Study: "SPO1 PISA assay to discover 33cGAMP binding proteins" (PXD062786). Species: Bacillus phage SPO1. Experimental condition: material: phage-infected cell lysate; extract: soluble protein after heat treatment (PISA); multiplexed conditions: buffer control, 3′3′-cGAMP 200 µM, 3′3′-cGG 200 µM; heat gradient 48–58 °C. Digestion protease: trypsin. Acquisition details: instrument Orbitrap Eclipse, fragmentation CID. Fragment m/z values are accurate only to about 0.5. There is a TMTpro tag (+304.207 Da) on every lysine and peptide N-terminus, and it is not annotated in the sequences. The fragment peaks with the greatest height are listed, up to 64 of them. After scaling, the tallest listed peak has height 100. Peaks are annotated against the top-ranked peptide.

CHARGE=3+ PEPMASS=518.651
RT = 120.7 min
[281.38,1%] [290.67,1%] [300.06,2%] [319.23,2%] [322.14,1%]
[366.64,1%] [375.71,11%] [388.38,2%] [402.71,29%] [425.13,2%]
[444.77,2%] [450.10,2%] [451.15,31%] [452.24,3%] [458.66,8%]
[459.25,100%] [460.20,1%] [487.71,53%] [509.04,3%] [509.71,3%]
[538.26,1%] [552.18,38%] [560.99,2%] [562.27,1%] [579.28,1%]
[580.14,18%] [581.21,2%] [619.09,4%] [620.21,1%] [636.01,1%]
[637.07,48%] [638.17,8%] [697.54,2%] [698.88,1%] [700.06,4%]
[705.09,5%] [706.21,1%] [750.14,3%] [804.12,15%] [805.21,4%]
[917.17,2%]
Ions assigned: y1 +K (451.15), y2 +E (580.14), y3 +G (637.07), y4 +L (750.14), y4²⁺ (375.71), b4 (705.09), b5 +V (804.12), b5²⁺ (402.71), b6²⁺ +L (459.25), b7²⁺ +G (487.71), b8²⁺ +E (552.18), y3-H2O (619.09), b6-H2O²⁺ (450.10), y1 M+1 (452.24), y2 M+1 (581.21), y3-H2O M+1 (620.21), y3 M+1 (638.17), b4 M+1 (706.21), b5 M+1 (805.21)
Ranked matches:
1) TVAEVLGEK, 0.99
Monoisotopic mass: 1552.9322 Da
Explained intensity: 89%
Cleavages seen: 5 of 8
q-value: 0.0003
Stretches of unproven order: T1-E4